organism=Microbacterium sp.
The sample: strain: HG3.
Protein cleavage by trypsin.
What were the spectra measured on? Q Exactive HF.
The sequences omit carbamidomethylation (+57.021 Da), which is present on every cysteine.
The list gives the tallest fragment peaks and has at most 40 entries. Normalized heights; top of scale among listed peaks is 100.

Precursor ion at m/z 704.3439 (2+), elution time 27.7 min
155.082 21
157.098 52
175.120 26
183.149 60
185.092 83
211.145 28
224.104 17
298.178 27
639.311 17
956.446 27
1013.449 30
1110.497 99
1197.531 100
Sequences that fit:
1) IPSPGSTETAYER (0.99)
Molecular formula: C60H94N16O23
Theoretical neutral mass: 1406.6678 Da
Matched intensity: 97%
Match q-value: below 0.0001
Ion assignments:
155.08: internal PG
157.10: internal PS-CO
175.12: y1+
183.15: a2+
185.09: internal PS
211.15: b2+
298.18: b3+
639.31: y5+
956.45: y8+
1013.45: y9+
1110.50: y10+
1197.53: y11+